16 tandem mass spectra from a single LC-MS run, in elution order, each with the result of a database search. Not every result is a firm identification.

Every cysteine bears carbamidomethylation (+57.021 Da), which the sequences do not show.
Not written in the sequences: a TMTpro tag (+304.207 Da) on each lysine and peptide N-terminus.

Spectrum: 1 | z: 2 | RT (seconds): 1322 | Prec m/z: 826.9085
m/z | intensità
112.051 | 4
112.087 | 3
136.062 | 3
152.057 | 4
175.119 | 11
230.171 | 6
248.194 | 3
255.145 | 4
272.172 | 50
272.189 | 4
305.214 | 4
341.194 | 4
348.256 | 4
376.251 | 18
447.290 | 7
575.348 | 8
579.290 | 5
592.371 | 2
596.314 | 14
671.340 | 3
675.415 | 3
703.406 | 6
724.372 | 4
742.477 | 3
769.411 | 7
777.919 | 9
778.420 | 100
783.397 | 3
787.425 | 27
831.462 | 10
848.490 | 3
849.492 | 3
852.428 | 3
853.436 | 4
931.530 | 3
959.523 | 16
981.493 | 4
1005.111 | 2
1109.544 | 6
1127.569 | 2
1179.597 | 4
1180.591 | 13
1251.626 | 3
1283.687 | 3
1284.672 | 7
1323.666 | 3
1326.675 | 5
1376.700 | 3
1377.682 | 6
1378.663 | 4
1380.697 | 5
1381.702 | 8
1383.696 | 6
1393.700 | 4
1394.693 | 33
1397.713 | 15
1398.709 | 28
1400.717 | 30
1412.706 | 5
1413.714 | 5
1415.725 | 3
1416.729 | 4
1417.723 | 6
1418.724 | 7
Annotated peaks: 175.119: y1, 272.172: y2, 376.251: b1, 447.290: b2, 575.348: b3, 703.406: b4, 831.462: b5, 959.523: b6, 255.145: y2-NH3, 341.194: y3-H3PO4, 596.314: y6-H3PO4, 724.372: y7-H3PO4, 852.428: y8-H3PO4, 1179.597: y11-H3PO4, 348.256: a1, 675.415: a4, 931.530: a6, 777.919: precursor-H3PO4^2, 112.087: R-NH3 immonium, 305.214: tag ion
Possible peptides: {"AAQQQQPSAS(+79.97)PR": 0.95}
Modified residues: phosphorylation on S10 | Order not shown by the fragments: P7-S10

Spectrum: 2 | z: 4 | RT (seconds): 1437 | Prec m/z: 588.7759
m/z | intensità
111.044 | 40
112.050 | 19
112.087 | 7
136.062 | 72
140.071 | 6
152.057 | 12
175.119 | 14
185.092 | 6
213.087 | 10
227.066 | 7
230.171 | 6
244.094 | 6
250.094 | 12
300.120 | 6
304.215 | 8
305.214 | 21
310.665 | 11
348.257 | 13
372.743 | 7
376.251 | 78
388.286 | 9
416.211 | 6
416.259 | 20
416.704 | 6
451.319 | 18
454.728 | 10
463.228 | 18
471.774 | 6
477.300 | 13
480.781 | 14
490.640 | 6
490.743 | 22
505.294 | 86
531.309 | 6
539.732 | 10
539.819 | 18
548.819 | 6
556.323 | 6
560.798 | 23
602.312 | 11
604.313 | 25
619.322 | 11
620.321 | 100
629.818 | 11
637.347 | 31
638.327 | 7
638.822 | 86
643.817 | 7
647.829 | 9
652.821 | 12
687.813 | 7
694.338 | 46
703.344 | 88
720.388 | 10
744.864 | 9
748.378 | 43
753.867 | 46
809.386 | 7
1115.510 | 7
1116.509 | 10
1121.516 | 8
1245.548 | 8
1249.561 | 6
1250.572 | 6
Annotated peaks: 451.319: y1, 304.215: y2^2, 372.743: y3^2, 416.259: y4^2, 480.781: y5^2, 560.798: y6^2, 604.313: y7^2, 687.813: y8^2, 376.251: b1, 505.294: b2, 620.321: b3, 748.378: b4, 471.774: y5-H2O^2, 638.822: y8-H3PO4^2, 703.344: y9-H3PO4^2, 753.867: y10-H3PO4^2, 602.312: b3-H2O, 348.257: a1, 477.300: a2, 720.388: a4, 244.094: int. DQ, 112.087: R-NH3 immonium, 305.214: tag ion
Possible peptides: {"AEDQTES(+79.97)SCESHRK": 0.85, "AEDQTESS(+79.97)CESHRK": 0.10}
Modified residues: phosphorylation on S7 | Order not shown by the fragments: T5-E6

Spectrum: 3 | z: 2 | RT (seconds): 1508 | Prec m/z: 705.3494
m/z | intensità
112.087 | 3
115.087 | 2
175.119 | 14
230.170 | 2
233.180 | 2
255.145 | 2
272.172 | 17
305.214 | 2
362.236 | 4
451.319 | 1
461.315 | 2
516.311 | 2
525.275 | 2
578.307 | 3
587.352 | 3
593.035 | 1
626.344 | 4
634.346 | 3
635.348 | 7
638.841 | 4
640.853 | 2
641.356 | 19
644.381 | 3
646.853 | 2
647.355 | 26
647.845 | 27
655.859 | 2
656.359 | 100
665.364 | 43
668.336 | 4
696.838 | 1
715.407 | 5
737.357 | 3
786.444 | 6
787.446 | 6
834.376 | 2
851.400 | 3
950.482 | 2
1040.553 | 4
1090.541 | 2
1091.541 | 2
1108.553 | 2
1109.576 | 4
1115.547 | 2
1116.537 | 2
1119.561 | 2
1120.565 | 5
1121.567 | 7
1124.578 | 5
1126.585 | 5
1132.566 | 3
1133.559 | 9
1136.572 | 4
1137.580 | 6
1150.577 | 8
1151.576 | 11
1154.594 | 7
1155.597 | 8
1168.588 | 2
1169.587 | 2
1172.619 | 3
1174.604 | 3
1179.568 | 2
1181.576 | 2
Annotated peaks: 175.119: y1, 668.336: y6, 461.315: b1, 737.357: y7-H3PO4, 851.400: y8-H3PO4, 644.381: b3-H3PO4, 1137.580: b8-H3PO4, 656.359: precursor-H3PO4^2, 696.838: precursor-NH3^2, 112.087: R-NH3 immonium, 305.214: tag ion
Possible peptides: {"RNS(+79.97)SFSTAR": 0.95}
Modified residues: phosphorylation on S3 | Order not shown by the fragments: N2-S3, S4-A8

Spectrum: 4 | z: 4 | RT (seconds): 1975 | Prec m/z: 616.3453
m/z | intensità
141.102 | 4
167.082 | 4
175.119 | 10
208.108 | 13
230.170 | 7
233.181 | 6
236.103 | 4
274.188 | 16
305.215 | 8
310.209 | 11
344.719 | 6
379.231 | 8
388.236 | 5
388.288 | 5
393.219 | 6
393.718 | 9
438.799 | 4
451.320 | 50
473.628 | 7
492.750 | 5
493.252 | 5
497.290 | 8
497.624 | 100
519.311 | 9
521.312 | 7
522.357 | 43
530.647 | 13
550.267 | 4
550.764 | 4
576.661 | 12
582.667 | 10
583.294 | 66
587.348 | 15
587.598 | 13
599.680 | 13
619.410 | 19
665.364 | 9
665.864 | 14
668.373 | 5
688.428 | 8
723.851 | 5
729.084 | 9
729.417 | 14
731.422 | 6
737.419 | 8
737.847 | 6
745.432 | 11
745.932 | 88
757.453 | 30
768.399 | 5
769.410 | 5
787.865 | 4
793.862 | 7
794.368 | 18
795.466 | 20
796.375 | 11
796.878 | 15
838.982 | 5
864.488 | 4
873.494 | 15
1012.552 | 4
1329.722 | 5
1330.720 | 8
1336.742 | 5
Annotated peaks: 451.320: y1, 522.357: y2, 619.410: y3, 310.209: y3^2, 745.932: b7^2, 497.624: b7^3, 795.466: b8^2, 530.647: b8^3, 838.982: b9^2, 768.399: y4-H2O, 344.719: y4-H3PO4^2, 388.236: y5-H3PO4^2, 438.799: b2-NH3^2, 737.419: b7-NH3^2, 873.494: b10-H3PO4^2, 305.215: tag ion
Possible peptides: {"KRPEQQDVSS(+79.97)PAK": 0.99}
Modified residues: phosphorylation on S10 | Order not shown by the fragments: K1-D7

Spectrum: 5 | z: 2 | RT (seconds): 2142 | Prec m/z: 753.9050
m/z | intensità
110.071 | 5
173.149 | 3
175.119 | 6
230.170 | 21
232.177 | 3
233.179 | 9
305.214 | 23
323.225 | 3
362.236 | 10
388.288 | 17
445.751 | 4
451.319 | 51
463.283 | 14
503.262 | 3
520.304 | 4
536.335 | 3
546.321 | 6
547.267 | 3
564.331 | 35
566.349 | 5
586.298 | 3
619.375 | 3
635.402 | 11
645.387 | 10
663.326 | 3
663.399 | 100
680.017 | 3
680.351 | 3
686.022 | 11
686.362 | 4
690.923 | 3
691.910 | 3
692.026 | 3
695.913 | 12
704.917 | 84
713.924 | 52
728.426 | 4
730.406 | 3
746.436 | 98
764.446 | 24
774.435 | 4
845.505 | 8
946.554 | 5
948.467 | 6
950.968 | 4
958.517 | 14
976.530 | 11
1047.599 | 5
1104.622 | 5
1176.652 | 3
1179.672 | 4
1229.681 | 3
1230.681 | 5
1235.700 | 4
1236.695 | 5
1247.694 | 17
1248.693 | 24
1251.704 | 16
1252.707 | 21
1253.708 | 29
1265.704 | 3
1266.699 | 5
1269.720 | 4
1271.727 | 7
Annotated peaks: 451.319: y1, 566.349: y2, 362.236: b1, 463.283: b2, 564.331: b3, 663.399: b4, 845.505: y5-H3PO4, 946.554: y6-H3PO4, 1047.599: y7-H3PO4, 546.321: b3-H2O, 645.387: b4-H2O, 746.436: b5-H3PO4, 958.517: b7-H3PO4, 536.335: a3, 635.402: a4, 704.917: precursor-H3PO4^2, 305.214: tag ion
Possible peptides: {"GTTVT(+79.97)PDK": 0.85, "GTT(+79.97)VTPDK": 0.15}
Modified residues: phosphorylation on T5 | Order not shown by the fragments: T5-P6

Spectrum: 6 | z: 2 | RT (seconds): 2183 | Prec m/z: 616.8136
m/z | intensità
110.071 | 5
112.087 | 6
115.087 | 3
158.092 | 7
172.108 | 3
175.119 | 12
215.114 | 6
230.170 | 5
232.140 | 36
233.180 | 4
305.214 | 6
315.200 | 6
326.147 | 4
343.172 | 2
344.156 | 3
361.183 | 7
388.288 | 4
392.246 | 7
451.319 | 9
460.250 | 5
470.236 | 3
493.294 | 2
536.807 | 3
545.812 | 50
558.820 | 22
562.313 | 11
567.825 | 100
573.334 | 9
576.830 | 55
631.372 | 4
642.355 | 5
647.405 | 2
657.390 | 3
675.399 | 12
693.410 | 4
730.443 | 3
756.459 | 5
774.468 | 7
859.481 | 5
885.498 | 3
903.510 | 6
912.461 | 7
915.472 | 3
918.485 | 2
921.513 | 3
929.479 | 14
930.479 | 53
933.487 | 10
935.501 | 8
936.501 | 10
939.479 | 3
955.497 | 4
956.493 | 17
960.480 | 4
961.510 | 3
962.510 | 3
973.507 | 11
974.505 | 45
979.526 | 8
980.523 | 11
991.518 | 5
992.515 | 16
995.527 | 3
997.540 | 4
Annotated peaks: 175.119: y1, 232.140: y2, 361.183: y3, 460.250: y4, 573.334: y5, 392.246: b1, 493.294: b2, 158.092: y1-NH3, 215.114: y2-NH3, 343.172: y3-H2O, 344.156: y3-NH3, 642.355: y6-H3PO4, 562.313: b3-H3PO4, 675.399: b4-H3PO4, 774.468: b5-H3PO4, 903.510: b6-H3PO4, 567.825: precursor-H3PO4^2, 112.087: R-NH3 immonium, 305.214: tag ion
Possible peptides: {"STS(+79.97)LVEGR": 0.99}
Modified residues: phosphorylation on S3 | Order not shown by the fragments: none

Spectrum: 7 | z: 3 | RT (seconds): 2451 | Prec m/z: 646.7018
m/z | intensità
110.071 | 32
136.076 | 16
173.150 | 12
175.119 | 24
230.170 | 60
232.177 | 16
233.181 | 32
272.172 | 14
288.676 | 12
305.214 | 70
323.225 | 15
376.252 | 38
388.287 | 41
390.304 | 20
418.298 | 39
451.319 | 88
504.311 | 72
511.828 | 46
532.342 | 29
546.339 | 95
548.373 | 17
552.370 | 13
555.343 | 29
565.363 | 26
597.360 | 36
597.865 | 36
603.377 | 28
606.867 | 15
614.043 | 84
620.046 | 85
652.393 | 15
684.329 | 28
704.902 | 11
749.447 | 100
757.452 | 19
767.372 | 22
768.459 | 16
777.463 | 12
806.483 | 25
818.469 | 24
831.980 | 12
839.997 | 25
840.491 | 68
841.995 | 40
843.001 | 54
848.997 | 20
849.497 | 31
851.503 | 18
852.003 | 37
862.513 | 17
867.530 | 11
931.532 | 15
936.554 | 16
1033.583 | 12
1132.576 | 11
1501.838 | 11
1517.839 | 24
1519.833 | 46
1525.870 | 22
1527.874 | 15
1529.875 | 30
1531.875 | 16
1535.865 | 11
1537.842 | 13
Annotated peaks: 451.319: y1, 565.363: y2, 652.393: y3, 749.447: y4, 418.298: b1, 511.828: b4^2, 818.469: y5-H3PO4, 546.339: b5-H3PO4^2, 390.304: a1, 614.043: precursor-H3PO4^3, 305.214: tag ion
Possible peptides: {"LGKDS(+79.97)PSNK": 0.99}
Modified residues: phosphorylation on S5 | Order not shown by the fragments: G2-D4

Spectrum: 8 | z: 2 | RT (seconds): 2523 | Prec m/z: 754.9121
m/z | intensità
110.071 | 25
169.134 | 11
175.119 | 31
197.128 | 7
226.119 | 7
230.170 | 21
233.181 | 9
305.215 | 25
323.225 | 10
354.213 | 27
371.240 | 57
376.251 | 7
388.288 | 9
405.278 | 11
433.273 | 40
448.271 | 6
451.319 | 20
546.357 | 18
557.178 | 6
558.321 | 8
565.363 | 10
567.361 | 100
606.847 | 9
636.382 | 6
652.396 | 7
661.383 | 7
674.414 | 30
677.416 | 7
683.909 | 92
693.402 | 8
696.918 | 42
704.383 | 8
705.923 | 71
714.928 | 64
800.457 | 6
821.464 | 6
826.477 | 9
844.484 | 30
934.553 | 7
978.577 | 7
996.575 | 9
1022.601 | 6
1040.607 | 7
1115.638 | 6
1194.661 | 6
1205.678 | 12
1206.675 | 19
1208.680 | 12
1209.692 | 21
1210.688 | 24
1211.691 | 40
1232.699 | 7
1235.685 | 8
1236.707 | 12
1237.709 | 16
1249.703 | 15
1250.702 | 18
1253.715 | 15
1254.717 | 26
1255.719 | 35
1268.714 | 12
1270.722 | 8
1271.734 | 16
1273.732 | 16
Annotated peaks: 175.119: y1, 371.240: y3, 567.361: y5, 433.273: b1, 546.357: b2, 674.414: b3, 354.213: y3-NH3, 636.382: y6-H3PO4, 978.577: y9-H3PO4, 844.484: b5-H3PO4, 1040.607: b7-H3PO4, 405.278: a1, 705.923: precursor-H3PO4^2, 305.215: tag ion
Possible peptides: {"QIQTS(+79.97)PVPVR": 0.95}
Modified residues: phosphorylation on S5 | Order not shown by the fragments: T4-S5, P6-V7, P8-V9

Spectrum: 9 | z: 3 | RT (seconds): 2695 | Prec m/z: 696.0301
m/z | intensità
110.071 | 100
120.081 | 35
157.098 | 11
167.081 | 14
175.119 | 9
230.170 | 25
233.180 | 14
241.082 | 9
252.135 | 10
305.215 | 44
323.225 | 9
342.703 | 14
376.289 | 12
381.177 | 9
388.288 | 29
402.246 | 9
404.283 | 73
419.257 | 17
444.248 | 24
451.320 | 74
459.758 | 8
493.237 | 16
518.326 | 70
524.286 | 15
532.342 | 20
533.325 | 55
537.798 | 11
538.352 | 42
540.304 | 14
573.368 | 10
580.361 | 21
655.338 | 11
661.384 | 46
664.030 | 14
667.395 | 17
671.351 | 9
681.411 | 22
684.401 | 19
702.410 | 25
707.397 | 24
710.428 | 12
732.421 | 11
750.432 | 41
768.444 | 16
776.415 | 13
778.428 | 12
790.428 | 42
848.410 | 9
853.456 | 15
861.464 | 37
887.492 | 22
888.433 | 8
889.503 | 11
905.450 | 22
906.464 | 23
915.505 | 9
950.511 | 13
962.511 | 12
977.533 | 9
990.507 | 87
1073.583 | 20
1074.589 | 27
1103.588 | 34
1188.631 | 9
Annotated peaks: 175.119: y1, 402.246: y4, 707.397: y7, 404.283: b1, 518.326: b2, 702.410: b4, 776.415: y8-H3PO4, 889.503: y9-H3PO4, 1073.583: y11-H3PO4, 684.401: b4-H2O, 376.289: a1, 110.071: H immonium, 305.215: tag ion
Possible peptides: {"VNPSVNPSIS(+79.97)PAHGVAR": 0.99}
Modified residues: phosphorylation on S10 | Order not shown by the fragments: P3-S4, V5-S10, P11-H13, G14-A16

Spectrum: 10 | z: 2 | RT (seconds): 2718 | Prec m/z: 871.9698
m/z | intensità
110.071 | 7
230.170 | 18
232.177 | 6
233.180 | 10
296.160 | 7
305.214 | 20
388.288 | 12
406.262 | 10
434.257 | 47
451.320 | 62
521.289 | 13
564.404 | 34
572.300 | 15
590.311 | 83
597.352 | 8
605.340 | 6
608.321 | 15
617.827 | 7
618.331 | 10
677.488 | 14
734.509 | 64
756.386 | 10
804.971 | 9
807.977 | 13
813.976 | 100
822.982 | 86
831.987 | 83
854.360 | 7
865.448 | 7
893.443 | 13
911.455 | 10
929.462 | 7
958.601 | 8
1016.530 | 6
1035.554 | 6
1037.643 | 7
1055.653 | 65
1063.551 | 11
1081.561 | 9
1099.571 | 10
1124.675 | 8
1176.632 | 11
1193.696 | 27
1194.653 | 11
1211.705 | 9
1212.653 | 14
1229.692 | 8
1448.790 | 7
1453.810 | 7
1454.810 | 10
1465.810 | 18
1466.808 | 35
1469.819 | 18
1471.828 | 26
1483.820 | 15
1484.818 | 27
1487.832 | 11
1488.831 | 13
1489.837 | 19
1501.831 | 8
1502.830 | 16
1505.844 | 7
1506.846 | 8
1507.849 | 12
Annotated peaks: 451.320: y1, 564.404: y2, 677.488: y3, 734.509: y4, 958.601: y6, 1055.653: y7, 434.257: b1, 521.289: b2, 1037.643: y7-H2O, 1124.675: y8-H3PO4, 1211.705: y9-H3PO4, 590.311: b3-H3PO4, 854.360: b5-H2O, 911.455: b6-H3PO4, 1081.561: b8-H3PO4, 1194.653: b9-H3PO4, 406.262: a1, 822.982: precursor-H3PO4^2, 605.340: int. PSHGLL, 110.071: H immonium, 305.214: tag ion
Possible peptides: {"ESS(+79.97)PSHGLLK": 0.99}
Modified residues: phosphorylation on S3 | Order not shown by the fragments: S5-H6

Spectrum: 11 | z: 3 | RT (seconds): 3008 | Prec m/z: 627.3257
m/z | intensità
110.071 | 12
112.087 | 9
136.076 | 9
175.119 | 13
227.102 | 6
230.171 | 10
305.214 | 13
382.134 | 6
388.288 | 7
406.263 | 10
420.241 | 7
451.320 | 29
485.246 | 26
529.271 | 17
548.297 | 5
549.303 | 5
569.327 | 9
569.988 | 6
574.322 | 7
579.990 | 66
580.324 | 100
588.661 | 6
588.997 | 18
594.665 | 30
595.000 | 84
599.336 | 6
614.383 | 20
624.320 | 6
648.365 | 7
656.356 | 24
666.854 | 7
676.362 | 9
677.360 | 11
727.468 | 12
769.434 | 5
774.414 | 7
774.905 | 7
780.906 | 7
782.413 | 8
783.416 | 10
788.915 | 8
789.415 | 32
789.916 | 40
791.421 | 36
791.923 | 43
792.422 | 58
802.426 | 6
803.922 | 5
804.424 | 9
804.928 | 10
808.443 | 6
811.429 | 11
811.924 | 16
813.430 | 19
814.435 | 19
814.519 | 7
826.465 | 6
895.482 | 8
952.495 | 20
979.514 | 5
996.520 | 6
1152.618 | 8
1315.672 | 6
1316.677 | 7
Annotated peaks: 175.119: y1, 406.263: b1, 569.327: b2, 656.356: b3, 769.434: b4, 826.465: b5, 529.271: y5-H3PO4, 808.443: b5-H2O, 895.482: b6-H2O, 594.665: precursor-H3PO4^3, 112.087: R-NH3 immonium, 136.076: Y immonium, 305.214: tag ion
Possible peptides: {"TYSLGSALRPSTS(+79.97)R": 0.35, "TYSLGSALRPS(+79.97)TSR": 0.35, "TYSLGSALRPST(+79.97)SR": 0.15}

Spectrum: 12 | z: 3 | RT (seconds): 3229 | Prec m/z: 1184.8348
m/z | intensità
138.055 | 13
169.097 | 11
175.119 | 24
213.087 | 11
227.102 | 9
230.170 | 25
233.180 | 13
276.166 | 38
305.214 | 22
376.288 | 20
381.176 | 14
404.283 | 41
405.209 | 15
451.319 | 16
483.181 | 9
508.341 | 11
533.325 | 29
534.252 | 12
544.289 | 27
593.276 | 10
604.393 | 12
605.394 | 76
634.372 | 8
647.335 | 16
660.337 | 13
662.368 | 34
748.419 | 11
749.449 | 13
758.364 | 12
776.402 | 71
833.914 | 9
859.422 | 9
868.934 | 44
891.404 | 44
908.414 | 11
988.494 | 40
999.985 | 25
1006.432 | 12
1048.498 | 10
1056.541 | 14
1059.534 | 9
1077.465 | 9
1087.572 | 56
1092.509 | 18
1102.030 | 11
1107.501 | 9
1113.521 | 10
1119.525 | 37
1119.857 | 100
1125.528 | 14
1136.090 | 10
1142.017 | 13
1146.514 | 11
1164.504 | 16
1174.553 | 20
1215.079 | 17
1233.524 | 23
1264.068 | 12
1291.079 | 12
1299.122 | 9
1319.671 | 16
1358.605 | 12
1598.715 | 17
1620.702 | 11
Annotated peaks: 175.119: y1, 276.166: y2, 405.209: y3, 534.252: y4, 647.335: y5, 891.404: y7, 1006.432: y8, 1077.465: y9, 1164.504: y10, 404.283: b1, 533.325: b2, 662.368: b3, 988.494: b6, 1059.534: b7, 1174.553: b8, 758.364: y6-H2O, 1233.524: y11-H3PO4, 868.934: y13-H3PO4^2, 999.985: y15-H3PO4^2, 1358.605: b10-H3PO4, 1620.702: b12-H3PO4, 376.288: a1, 634.372: a3, 213.087: int. PD, 305.214: tag ion
Possible peptides: {"VEENPDADS(+79.97)DFDAKS(+79.97)SADDEIEETR": 0.80, "VEENPDADS(+79.97)DFDAKSS(+79.97)ADDEIEETR": 0.05}

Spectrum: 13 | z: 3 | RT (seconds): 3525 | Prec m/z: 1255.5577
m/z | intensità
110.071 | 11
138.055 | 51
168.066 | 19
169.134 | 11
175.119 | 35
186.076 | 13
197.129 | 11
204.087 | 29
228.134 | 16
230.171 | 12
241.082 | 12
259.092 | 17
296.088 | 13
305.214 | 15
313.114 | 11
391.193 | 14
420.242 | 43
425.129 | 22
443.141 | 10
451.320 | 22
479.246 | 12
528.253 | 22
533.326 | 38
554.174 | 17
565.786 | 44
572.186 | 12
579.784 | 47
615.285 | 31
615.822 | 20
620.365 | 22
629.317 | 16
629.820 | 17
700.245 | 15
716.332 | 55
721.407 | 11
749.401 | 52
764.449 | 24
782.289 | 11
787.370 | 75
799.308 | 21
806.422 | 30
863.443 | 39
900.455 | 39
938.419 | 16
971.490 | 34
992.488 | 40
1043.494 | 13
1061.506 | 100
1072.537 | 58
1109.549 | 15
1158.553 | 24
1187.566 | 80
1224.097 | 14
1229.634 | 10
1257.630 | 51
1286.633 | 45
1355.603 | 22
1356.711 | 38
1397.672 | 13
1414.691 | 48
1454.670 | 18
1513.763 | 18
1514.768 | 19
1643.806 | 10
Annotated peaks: 175.119: y1, 391.193: y3, 528.253: y4, 615.285: y5, 716.332: y6, 787.370: y7, 900.455: y8, 971.490: y9, 1072.537: y10, 1187.566: y11, 1286.633: y12, 1414.691: y13, 1513.763: y14, 420.242: b1, 533.326: b2, 749.401: b4, 806.422: b5, 863.443: b6, 992.488: b7, 1355.603: b10, 1454.670: b11, 1397.672: y13-NH3, 1061.506: b8-H3PO4, 1158.553: b9-H3PO4, 1257.630: b10-H3PO4, 721.407: a4, 169.134: int. PV-CO, 197.129: int. PV, 228.134: int. VQ, 241.082: int. EE-H2O, 259.092: int. EE, 110.071: H immonium, 305.214: tag ion, 1514.768: y14 isotope
Possible peptides: {"DISEGGES(+79.97)PVVQS(+79.97)DEEEVQVDTALATSHTDR": 0.99}
Modified residues: phosphorylation on S8 and phosphorylation on S13 | Order not shown by the fragments: S3-E4, S8-V10, Q12-E17, T29-D30

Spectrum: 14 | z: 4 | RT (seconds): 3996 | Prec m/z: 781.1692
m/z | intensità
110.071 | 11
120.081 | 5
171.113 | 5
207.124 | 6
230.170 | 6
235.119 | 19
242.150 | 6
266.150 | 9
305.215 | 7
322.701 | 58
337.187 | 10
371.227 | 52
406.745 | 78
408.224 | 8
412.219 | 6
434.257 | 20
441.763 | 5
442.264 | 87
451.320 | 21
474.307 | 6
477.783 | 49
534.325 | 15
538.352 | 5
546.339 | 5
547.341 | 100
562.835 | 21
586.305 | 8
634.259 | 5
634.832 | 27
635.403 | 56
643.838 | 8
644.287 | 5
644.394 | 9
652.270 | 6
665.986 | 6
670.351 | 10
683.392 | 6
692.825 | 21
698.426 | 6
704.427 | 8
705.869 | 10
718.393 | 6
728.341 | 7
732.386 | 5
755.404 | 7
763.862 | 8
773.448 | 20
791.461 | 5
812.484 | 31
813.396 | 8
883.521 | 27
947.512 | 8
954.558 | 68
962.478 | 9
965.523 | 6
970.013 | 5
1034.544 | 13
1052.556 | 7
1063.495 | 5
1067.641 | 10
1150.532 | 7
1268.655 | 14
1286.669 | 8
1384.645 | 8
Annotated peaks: 451.320: y1, 538.352: y2, 635.403: y3, 1063.495: y7, 1150.532: y8, 1384.645: y10, 692.825: y10^2, 728.341: y11^2, 763.862: y12^2, 813.396: y13^2, 434.257: b1, 547.341: b2, 644.394: b3, 812.484: b5, 883.521: b6, 954.558: b7, 1067.641: b8, 704.427: y4-H3PO4, 791.461: y5-H3PO4, 965.523: y7-H3PO4, 1052.556: y8-H3PO4, 1286.669: y10-H3PO4, 643.838: y10-H3PO4^2, 171.113: int. IG, 207.124: int. PH-CO, 235.119: int. PH, 242.150: int. AIG, 266.150: int. PPA, 337.187: int. PPAA, 371.227: int. SLVA, 408.224: int. PPAAA, 110.071: H immonium, 305.215: tag ion
Possible peptides: {"ELPPAAAIGATSLVAAPHSSSSS(+79.97)PSK": 0.90, "ELPPAAAIGATSLVAAPHSSSS(+79.97)SPSK": 0.05}
Modified residues: phosphorylation on S23 | Order not shown by the fragments: P4-A5, G9-L13, P17-H18, S20-S23

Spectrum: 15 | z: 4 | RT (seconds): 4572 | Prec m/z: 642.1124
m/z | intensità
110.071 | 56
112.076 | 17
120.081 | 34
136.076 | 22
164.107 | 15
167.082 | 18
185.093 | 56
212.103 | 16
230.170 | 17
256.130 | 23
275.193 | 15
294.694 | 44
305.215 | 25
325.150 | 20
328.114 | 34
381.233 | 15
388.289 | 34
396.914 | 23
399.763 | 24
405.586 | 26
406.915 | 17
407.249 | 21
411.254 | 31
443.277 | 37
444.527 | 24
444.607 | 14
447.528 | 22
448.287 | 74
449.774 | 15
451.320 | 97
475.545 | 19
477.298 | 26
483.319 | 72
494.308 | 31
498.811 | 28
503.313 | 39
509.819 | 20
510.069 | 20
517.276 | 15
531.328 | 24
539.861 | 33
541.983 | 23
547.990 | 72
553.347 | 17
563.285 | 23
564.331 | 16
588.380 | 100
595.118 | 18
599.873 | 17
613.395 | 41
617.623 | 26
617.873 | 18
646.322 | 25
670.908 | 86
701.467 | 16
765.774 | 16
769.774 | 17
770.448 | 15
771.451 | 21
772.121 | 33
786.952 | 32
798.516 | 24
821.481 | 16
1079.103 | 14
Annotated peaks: 451.320: y1, 588.380: y2, 294.694: y2^2, 701.467: y3, 798.516: y4, 399.763: y4^2, 448.287: y5^2, 483.319: b3^2, 539.861: b4^2, 613.395: b5^2, 670.908: b6^2, 564.331: y7-H3PO4^2, 786.952: b8-H3PO4^2, 617.623: precursor-H3PO4^4, 110.071: H immonium, 120.081: F immonium, 136.076: Y immonium, 305.215: tag ion, 617.873: precursor-H3PO4^4 isotope
Possible peptides: {"LKDLFDYS(+79.97)PPLHK": 0.98}
Modified residues: phosphorylation on S8 | Order not shown by the fragments: L1-D3, Y7-S8

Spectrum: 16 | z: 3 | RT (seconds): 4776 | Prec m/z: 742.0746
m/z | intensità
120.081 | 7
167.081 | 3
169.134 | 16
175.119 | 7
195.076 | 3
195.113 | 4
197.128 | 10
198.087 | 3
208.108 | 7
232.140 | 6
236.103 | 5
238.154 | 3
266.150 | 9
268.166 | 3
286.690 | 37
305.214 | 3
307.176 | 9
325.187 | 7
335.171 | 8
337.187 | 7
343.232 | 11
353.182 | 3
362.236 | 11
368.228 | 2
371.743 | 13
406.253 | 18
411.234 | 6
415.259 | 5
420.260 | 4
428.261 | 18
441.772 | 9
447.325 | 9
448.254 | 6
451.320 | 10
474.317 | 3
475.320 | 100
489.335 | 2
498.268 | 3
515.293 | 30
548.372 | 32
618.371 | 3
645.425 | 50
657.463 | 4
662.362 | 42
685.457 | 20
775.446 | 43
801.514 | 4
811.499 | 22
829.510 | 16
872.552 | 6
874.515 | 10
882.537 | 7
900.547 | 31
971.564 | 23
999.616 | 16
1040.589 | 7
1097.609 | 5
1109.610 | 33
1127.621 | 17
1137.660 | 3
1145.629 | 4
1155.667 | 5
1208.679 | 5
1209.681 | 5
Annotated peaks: 175.119: y1, 232.140: y2, 428.261: y4, 515.293: y5, 662.362: y6, 775.446: y7, 874.515: y8, 971.564: y9, 362.236: b1, 475.320: b2, 685.457: b4, 829.510: b6, 900.547: b7, 999.616: b8, 411.234: y4-NH3, 498.268: y5-NH3, 1040.589: y10-H3PO4, 1127.621: y11-H3PO4, 811.499: b6-H2O, 882.537: b7-H2O, 1155.667: b10-H3PO4, 447.325: a2, 657.463: a4, 801.514: a6, 872.552: a7, 169.134: int. PV-CO, 197.128: int. PV, 268.166: int. PLG, 120.081: F immonium, 305.214: tag ion
Possible peptides: {"GLPLGSAVSS(+79.97)PVLFSPVGR": 0.95}
Modified residues: phosphorylation on S10 | Order not shown by the fragments: P3-L4, G5-S6, S9-S10, P16-V17

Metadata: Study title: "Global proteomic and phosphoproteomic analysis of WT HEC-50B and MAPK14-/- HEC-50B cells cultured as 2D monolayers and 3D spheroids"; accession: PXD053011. Sample source (organism): Homo sapiens. CSK lysis, reduction/alkylation, LysC/trypsin digestion, TMTpro 16plex labelling, pooling, high pH reversed-phase fractionation, Fe-NTA phosphopeptide enrichment; nanoLC on Aurora C18, 100 min gradient, Orbitrap Exploris 480 turboTMTpro, HCD. Recorded for this sample: strain: HEC-50B; material: cells; time: 12 days culture; extract: phosphopeptides (Fe-NTA enrichment); mixed conditions: wild type and MAPK14 knockout, 2D monolayer and 3D spheroid; fraction: 1. The digest was prepared with trypsin. Recorded with HCD fragmentation (instrument: Orbitrap Exploris 480).